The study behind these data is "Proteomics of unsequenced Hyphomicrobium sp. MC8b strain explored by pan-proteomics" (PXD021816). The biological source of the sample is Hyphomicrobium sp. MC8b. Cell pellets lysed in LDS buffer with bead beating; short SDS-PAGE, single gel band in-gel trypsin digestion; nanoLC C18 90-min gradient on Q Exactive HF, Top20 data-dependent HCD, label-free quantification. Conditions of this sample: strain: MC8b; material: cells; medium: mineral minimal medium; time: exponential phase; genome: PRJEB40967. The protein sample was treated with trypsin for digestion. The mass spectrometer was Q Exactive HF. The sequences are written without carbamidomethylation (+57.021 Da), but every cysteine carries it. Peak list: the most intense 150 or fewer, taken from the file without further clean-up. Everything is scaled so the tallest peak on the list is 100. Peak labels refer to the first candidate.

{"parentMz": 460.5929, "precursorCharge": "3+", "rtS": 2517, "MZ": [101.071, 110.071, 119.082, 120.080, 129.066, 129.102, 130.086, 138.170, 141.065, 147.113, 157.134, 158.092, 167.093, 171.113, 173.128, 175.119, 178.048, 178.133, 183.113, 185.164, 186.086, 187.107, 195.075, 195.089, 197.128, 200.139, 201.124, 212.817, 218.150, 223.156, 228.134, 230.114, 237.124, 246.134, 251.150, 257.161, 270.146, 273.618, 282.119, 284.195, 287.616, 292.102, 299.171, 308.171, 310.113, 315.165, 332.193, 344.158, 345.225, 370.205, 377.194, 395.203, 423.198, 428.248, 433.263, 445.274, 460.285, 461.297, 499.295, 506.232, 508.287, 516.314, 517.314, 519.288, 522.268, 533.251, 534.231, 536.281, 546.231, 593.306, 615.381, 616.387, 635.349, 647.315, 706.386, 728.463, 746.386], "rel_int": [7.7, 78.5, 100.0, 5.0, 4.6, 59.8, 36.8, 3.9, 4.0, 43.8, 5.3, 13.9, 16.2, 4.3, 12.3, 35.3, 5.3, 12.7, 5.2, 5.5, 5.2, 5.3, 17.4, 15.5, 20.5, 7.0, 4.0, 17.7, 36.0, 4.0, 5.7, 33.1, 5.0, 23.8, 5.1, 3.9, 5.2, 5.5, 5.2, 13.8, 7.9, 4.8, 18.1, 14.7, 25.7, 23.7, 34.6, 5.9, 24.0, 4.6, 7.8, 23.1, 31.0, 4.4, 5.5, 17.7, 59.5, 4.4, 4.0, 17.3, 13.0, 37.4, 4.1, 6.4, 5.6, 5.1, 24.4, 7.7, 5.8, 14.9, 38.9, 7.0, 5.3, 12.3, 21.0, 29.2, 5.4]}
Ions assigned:
y1 147.113
y2 218.150
y3 332.193
y4 445.274
y5 516.314
y6 615.381
y7 728.463
y8^2 433.263
y10^2 519.288
b2 230.114
y1-H2O 129.102
y1-NH3 130.086
y2-H2O 200.139
y2-NH3 201.124
y3-NH3 315.165
y4-NH3 428.248
internal LVA 284.195
internal ALN 299.171
internal GHL 308.171
internal DGH 310.113
internal ALNA 370.205
internal LDGH 423.198
imm. Q 101.071
imm. H 110.071
y5+i 517.314
y6+i 616.387
Match: TQLDGHLVALNAK
Probability: 99%
Next best: none
Modified residues: none
Precursor mass error: +0.0 ppm
Intensity explained: 49%
Bonds covered: 10 of 12
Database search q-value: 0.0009
Protein: Methanol dehydrogenase (Cytochrome) large subunit apoprotein (SAMN04488557_2193, A0A1I7NHC5)
Residues: 159-171
Order not shown by the fragments: T1-Q2, D4-G5